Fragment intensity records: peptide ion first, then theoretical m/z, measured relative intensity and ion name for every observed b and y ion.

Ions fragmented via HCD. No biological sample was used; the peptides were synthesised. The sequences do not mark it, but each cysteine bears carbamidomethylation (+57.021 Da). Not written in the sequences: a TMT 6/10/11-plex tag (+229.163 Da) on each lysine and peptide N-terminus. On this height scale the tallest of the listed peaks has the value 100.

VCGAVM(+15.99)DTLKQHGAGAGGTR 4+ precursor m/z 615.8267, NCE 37
[175.119 15] = y1;[329.239 9] = b1;[333.188 2] = y3;[390.210 9] = y4;[392.196 23] = y9^2+;[423.572 3] = y11^3+;
[489.269 10] = b2;[494.949 23] = y13^3+;[518.268 31] = y6;[533.292 3] = y14^3+;[546.291 30] = b3;[582.304 5] = y15^3+;
[589.305 39] = y7;[605.660 6] = b12^3+;[617.328 83] = b4;[624.667 8] = b13^3+;[634.855 36] = y11^2+;[646.327 100] = y8;
[648.346 6] = b14^3+;[691.397 23] = y12^2+;[711.356 3] = y19^3+;[716.396 50] = b5;[741.921 15] = y13^2+;[775.428 12] = b10^2+;
[783.386 23] = y9;[799.434 32] = y14^2+;[839.457 12] = b11^2+;[863.432 4] = b6;[872.952 8] = y15^2+;[911.444 9] = y10;
[978.459 4] = b7;[1079.506 2] = b8

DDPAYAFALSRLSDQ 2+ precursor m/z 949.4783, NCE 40
[147.076 5] = y1;[262.103 4] = y2;[345.197 40] = b1;[349.135 2] = y3;[460.224 100] = b2;[462.219 1] = y4;
[557.277 4] = b3;[618.321 2] = y5;[628.314 12] = b4;[705.353 2] = y6;[718.872 1] = b11^2+;[791.377 9] = b5;
[818.437 1] = y7;[862.414 12] = b6;[876.444 4] = b14^2+;[889.474 2] = y8;[1009.483 4] = b7;[1036.542 2] = y9;
[1080.520 4] = b8;[1107.579 2] = y10;[1270.643 2] = y11;[1438.733 14] = y13

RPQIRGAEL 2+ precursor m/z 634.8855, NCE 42
[132.102 11] = y1;[261.145 2] = y2;[362.737 2] = b4^2+;[386.271 63] = b1;[440.788 24] = b5^2+;[442.253 3] = y8^2+;
[469.298 9] = b6^2+;[483.324 7] = b2;[504.817 8] = b7^2+;[545.304 10] = y5;[569.338 39] = b8^2+;[611.383 4] = b3;
[658.388 6] = y6;[786.447 3] = y7;[883.500 100] = y8

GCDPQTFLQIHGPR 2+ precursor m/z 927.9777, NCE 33
[175.119 9] = y1;[272.172 3] = y2;[287.192 4] = b1;[329.193 6] = y3;[447.222 4] = b2;[466.252 6] = y4;
[562.249 100] = b3;[579.336 3] = y5;[707.395 3] = y6;[763.885 3] = b11^2+;[787.361 2] = b5;[792.396 3] = b12^2+;
[820.479 4] = y7;[888.408 4] = b6;[967.547 4] = y8;[1035.477 3] = b7;[1068.595 3] = y9;[1148.561 4] = b8;
[1276.619 7] = b9;[1293.706 54] = y11;[1389.703 4] = b10;[1568.764 2] = y13

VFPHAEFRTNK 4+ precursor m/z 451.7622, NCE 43
[329.239 100] = b1;[355.713 11] = b4^2+;[374.237 2] = y4^2+;[376.276 9] = y1;[391.232 2] = b5^2+;[411.230 3] = y8^3+;
[447.772 16] = y5^2+;[455.753 3] = b6^2+;[476.307 97] = b2;[490.319 7] = y2;[512.293 4] = y6^2+;[547.811 16] = y7^2+;
[573.360 5] = b3;[591.366 8] = y3;[616.341 5] = y8^2+;[664.867 1] = y9^2+;[738.401 2] = y10^2+

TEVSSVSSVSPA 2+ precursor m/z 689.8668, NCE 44
[187.108 100] = y2;[274.140 15] = y3;[331.218 11] = b1;[460.260 40] = b2;[559.329 24] = b3;[646.361 24] = b4;
[733.393 40] = b5;[832.461 12] = b6;[919.493 12] = b7;[1006.525 6] = b8

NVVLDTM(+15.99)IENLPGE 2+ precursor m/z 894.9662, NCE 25
[205.082 2] = y2;[302.135 100] = y3;[415.219 5] = y4;[443.282 1] = b2;[542.350 4] = b3;[655.434 4] = b4;
[770.461 5] = b5;[871.509 3] = b6;[1018.544 6] = b7;[1131.628 5] = b8;[1260.671 3] = b9;[1374.714 5] = b10;
[1487.798 20] = b11

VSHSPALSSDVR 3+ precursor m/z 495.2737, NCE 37
[175.119 19] = y1;[274.187 100] = y2;[277.168 32] = b3^2+;[320.684 24] = b4^2+;[329.239 14] = b1;[369.211 11] = b5^2+;
[389.214 2] = y3;[404.729 15] = b6^2+;[416.271 38] = b2;[422.730 4] = y8^2+;[461.271 1] = b7^2+;[476.246 4] = y4;
[553.330 20] = b3;[563.278 27] = y5;[640.362 22] = b4;[676.362 27] = y6;[747.400 27] = y7;[844.452 24] = y8;
[931.484 2] = y9